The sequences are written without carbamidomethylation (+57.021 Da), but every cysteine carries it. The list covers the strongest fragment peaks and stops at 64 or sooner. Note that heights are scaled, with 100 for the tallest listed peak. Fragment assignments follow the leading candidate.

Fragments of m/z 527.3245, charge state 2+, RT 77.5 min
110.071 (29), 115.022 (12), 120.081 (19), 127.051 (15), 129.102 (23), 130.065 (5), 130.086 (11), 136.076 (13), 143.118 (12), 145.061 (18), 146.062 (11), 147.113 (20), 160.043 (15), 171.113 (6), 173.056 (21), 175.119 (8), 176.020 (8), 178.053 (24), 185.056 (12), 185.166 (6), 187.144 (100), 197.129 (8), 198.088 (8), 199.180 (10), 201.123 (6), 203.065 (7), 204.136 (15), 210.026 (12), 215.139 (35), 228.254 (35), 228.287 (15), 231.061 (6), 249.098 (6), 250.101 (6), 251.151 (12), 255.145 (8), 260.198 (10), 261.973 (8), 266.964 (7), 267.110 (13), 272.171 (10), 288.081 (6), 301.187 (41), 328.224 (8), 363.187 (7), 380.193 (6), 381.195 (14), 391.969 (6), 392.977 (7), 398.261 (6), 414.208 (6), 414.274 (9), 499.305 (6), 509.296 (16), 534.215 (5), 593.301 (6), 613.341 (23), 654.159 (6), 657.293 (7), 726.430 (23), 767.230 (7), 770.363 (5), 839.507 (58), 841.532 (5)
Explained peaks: 175.12 y1, 187.14 a2, 197.13 b2-18, 215.14 b2, 255.15 y2-17, 272.17 y2, 328.22 b3, 499.31 y4, 613.34 y5, 726.43 y6, 839.51 y7
Peptide call: TILLNNLPR 0.99
Monoisotopic mass: 1052.6342 Da | Intensity explained: 32% | Backbone bonds with an ion: 6 of 8 | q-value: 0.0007 | Precursor neutral mass: 1052.634 Da

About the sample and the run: Species of origin: Temnothorax nylanderi. Protein cleavage by trypsin. Setup: Q Exactive HF, HCD.